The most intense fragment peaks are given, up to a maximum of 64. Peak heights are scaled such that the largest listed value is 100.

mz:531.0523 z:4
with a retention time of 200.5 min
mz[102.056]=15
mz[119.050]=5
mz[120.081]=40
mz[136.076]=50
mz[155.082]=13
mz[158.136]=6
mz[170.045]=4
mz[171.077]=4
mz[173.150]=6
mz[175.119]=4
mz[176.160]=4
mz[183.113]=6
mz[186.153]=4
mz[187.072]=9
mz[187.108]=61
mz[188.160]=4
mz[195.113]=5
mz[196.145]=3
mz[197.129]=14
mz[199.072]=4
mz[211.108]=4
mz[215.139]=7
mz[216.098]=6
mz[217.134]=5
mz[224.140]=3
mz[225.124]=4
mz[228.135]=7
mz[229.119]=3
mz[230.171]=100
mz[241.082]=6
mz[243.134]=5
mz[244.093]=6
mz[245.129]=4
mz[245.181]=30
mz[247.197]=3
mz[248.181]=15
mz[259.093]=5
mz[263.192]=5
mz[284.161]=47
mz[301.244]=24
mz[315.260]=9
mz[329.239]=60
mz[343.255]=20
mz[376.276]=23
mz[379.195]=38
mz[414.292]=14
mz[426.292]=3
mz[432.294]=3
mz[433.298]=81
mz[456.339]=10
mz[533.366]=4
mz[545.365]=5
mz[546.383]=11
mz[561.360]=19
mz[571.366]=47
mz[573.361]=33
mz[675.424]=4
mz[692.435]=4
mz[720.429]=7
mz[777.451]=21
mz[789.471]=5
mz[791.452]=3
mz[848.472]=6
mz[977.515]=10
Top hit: (+229.16)-LLDYGGEVQLEEIGK(+229.16)
Estimated confidence: confident
Lower-ranked matches: none
Modified residues: a TMT 6/10/11-plex tag on the N-terminus and a TMT 6/10/11-plex tag on K15
Bond coverage: 10 of 14
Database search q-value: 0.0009
What each peak is: 230.171 [whole tag], 433.298 [y(2)], 136.076 [imm Y], 571.366 [b(3)], 376.276 [y(1)], 343.255 [b(1)], 102.056 [imm E], 546.383 [y(3)], 977.515 [b(7)], 456.339 [b(2)], 315.260 [a(1)], 244.093 [internal GGE], 848.472 [b(6)], 675.424 [y(4)], 791.452 [b(5)]

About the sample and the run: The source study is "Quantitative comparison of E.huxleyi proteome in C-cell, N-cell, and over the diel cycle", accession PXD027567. Origin (species): Emiliania huxleyi. Proteins were subjected to digestion with trypsin. Acquisition: HCD on Q Exactive HF.